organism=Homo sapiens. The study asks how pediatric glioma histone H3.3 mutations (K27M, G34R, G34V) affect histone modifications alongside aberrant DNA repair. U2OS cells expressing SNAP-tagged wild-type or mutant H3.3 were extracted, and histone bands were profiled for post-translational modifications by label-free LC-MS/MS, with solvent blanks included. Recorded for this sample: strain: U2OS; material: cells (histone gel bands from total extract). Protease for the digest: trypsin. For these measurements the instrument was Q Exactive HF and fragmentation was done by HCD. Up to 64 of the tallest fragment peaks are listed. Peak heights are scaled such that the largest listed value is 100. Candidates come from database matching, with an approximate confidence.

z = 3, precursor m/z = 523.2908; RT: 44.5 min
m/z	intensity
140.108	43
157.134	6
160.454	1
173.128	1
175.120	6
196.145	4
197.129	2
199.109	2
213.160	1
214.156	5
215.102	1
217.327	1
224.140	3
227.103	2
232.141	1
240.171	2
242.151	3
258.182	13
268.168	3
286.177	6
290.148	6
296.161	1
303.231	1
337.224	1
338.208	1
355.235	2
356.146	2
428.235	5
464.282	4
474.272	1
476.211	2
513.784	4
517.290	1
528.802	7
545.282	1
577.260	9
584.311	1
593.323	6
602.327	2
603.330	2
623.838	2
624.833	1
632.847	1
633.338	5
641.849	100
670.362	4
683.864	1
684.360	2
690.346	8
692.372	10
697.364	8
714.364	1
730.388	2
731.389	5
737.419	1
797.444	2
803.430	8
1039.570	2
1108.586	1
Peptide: K[Propionyl]TPEELLRQNQR (0.90)
Modifications: propionylation on K1; Molecular formula: C66H114N22O22; Calculated monoisotopic mass: 1566.8478 Da; Explained intensity: 56%; Bond coverage: 7 of 11
Ion assignments:
140.108	43	?
157.134	6	a1
160.454	1	?
173.128	1	?
175.120	6	y1
196.145	4	?
197.129	2	?
199.109	2	internal-TP
213.160	1	?
214.156	5	?
215.102	1	?
217.327	1	?
224.140	3	?
227.103	2	internal-PE
232.141	1	?
240.171	2	?
242.151	3	?
258.182	13	a2
268.168	3	b2-H2O
286.177	6	b2
290.148	6	?
296.161	1	?
303.231	1	?
337.224	1	?
338.208	1	?
355.235	2	a3
356.146	2	internal-PEE
428.235	5	y10+++
464.282	4	y7++
474.272	1	?
476.211	2	?
513.784	4	?
517.290	1	prec-H2O+++
528.802	7	y8++
545.282	1	y4
577.260	9	?
584.311	1	y9-H2O++
593.323	6	y9++
602.327	2	?
603.330	2	?
623.838	2	?
624.833	1	b10-NH3++
632.847	1	y10-H2O++
633.338	5	?
641.849	100	y10++
670.362	4	?
683.864	1	y11-NH3++
684.360	2	y5-NH3
690.346	8	?
692.372	10	y11++
697.364	8	?
714.364	1	?
730.388	2	?
731.389	5	?
737.419	1	?
797.444	2	y6-NH3
803.430	8	?
1039.570	2	y8-NH3
1108.586	1	?